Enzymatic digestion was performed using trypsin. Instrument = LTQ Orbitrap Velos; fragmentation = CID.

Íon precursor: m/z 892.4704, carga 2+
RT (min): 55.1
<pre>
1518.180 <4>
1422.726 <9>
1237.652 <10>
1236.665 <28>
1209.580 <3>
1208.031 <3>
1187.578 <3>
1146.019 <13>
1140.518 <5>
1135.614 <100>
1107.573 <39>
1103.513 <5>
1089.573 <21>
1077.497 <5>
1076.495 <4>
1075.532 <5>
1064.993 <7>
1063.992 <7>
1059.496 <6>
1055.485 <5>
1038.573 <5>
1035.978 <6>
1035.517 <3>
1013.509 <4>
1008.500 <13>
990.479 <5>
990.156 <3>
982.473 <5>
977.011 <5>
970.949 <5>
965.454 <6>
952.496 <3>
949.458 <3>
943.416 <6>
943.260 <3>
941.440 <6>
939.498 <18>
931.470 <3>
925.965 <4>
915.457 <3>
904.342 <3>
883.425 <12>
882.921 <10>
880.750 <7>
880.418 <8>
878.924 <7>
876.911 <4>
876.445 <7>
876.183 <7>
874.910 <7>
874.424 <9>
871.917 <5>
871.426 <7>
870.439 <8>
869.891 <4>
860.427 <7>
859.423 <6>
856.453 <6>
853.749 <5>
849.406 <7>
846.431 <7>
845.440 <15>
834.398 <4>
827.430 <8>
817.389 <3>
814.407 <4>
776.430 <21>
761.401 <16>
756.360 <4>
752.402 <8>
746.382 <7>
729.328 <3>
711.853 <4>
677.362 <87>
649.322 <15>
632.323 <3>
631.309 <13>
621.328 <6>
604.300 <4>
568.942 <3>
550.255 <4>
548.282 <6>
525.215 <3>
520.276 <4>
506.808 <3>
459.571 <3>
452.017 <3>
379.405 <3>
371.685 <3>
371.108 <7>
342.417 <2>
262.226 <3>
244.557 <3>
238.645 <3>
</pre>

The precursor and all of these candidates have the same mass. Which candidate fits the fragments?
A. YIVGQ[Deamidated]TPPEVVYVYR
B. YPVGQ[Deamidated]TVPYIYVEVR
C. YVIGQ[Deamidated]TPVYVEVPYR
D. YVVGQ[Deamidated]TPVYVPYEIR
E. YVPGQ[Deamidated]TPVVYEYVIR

Choose D, YVVGQ[Deamidated]TPVYVPYEIR. Count of matched b and y ions: 0 for A, 2 for B, 1 for C, 13 for D and 1 for E.

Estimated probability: 95%
Fragment annotation: 621.328 (a6), 631.309 (b6-H2O), 649.322 (b6), 677.362 (y5), 746.382 (b7), 752.402 (y13-H2O++), 761.401 (y13++), 776.430 (y6), 827.430 (b8-H2O), 845.440 (b8), 939.498 (y7), 1008.500 (b9), 1038.573 (y8), 1089.573 (b10-H2O), 1107.573 (b10), 1135.614 (y9), 1236.665 (y10), 1422.726 (y12)